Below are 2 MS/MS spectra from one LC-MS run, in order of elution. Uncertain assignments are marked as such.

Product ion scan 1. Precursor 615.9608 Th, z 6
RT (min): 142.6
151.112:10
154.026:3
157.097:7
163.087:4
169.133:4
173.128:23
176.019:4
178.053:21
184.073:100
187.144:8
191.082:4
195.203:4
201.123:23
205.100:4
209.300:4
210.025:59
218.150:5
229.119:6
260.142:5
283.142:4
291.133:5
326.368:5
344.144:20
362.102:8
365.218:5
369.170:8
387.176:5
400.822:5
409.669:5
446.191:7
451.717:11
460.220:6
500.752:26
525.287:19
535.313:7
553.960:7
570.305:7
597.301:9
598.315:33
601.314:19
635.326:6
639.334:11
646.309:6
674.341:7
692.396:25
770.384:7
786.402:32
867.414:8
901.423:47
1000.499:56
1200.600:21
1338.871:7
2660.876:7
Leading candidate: MKQTVEAMQTILDDLTMDDYFSIVDFNHNVR picked at isotope +1 - 90%
Intensity explained: 36%
Precursor neutral mass: 3689.721 Da (M+1 peak)
Matched peaks:
260.142 b2
344.144 int(LDD)
362.102 int(MDD)
460.220 b8^2
500.752 y8^2
525.287 y4
570.305 b5-18
639.334 y5
674.341 y11^2
770.384 b7-18
786.402 y6
901.423 y7
1000.499 y8
1200.600 y10

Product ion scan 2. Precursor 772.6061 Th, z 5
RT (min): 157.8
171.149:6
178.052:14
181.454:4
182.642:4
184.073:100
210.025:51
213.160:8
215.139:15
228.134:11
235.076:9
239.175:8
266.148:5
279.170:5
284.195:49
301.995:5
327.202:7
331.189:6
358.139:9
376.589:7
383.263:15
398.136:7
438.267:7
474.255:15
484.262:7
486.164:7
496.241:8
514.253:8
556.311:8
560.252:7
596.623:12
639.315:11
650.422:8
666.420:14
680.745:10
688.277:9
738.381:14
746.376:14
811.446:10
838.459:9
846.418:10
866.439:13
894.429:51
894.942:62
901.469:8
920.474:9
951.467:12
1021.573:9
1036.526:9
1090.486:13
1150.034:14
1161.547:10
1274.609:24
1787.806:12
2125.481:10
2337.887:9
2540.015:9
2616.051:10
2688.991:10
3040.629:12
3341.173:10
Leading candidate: LAVVPEMAPLVQVLVYSM(ox)LPSETVIAHSMNFPTEK picked at isotope +2 - 80% / LAVVPEM(ox)APLVQVLVYSMLPSETVIAHSMNFPTEK picked at isotope +2 - 5%
The site of the modification is ambiguous.
Species: Salmo salar
Precursor neutral mass: 3857.994 Da (M+2 peak)
Matched peaks for the first candidate:
284.195 b3
327.202 int(VQV)
358.139 int(PEM)
383.263 b4
398.136 int(YSM(ox))
438.267 int(PLVQ)
474.255 y4
596.623 y16^3
639.315 int(PEMAPL)
650.422 int(PLVQVL)
811.446 b8
894.429 y16^2
1021.573 b10
1090.486 y9
1161.547 y10
1274.609 y11

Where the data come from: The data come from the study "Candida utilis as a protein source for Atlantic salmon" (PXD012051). The sample comes from Salmo salar. Sample conditions: material: blood plasma. The proteins underwent trypsin digestion. Run on Q Exactive.